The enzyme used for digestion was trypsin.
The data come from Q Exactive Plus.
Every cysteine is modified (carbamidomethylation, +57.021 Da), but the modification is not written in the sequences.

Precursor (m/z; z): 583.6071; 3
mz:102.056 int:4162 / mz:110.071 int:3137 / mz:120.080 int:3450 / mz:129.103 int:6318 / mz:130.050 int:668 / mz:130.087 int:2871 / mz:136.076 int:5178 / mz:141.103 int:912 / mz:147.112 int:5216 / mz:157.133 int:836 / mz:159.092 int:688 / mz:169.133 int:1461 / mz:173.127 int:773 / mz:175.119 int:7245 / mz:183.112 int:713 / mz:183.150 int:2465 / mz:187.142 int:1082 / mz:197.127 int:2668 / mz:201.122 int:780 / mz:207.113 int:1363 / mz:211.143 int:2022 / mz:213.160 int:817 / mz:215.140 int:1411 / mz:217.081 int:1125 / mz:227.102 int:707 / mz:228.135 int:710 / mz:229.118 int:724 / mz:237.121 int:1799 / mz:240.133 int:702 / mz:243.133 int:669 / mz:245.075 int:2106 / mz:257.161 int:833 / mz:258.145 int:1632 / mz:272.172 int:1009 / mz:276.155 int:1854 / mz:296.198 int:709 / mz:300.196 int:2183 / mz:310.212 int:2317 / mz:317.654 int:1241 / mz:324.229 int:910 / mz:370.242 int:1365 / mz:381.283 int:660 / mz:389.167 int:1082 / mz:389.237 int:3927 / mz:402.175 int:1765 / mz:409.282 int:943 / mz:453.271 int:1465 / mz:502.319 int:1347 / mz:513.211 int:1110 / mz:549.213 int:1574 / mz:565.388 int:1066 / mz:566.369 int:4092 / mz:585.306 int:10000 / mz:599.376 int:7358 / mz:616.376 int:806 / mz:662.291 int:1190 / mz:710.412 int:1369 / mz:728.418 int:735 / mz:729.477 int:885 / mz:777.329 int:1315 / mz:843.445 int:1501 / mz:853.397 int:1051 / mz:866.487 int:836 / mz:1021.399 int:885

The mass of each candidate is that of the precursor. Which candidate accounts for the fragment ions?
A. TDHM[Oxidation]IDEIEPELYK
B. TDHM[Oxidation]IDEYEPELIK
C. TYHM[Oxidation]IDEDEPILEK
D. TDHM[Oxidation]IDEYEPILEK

Final answer: C, TYHM[Oxidation]IDEDEPILEK.

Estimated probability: 99%
Peak identities: 102.056 imm(E), 110.071 imm(H), 129.103 y(1)-H2O, 130.087 y(1)-NH3, 136.076 imm(Y), 147.112 y(1), 237.121 a(2), 258.145 y(2)-H2O, 276.155 y(2), 300.196 y(5)²⁺, 324.229 internal PIL, 389.167 b(6)²⁺, 389.237 y(3), 402.175 b(3), 453.271 internal EPIL, 502.319 y(4), 513.211 internal HM[Oxidation]ID, 549.213 b(4), 599.376 y(5), 662.291 b(5), 710.412 y(6)-H2O, 728.418 y(6), 777.329 b(6), 843.445 y(7), 1021.399 b(8)